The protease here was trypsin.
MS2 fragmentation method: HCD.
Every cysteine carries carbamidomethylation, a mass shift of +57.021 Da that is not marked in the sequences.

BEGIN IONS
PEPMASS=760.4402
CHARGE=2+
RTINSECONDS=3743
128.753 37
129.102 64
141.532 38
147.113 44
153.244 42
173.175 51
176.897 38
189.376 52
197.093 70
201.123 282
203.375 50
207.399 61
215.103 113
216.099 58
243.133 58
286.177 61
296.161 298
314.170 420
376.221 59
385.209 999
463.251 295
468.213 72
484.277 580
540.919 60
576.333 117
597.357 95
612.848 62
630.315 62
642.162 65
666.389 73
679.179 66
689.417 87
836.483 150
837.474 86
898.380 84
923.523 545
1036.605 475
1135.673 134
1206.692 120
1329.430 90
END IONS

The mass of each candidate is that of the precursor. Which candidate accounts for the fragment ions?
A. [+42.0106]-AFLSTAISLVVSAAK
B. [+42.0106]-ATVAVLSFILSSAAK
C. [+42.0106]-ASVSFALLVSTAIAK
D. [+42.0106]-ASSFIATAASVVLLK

Result: B, [+42.0106]-ATVAVLSFILSSAAK.

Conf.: 99%
Peak assignments: 129.102 y1-H2O; 147.113 y1; 197.093 b2-H2O; 201.123 y2-NH3; 215.103 b2; 286.177 a3; 296.161 b3-H2O; 314.170 b3; 376.221 y4; 385.209 b4; 463.251 y5; 484.277 b5; 576.333 y6; 597.357 b6; 666.389 b7-H2O; 689.417 y7; 836.483 y8; 923.523 y9; 1036.605 y10; 1135.673 y11; 1206.692 y12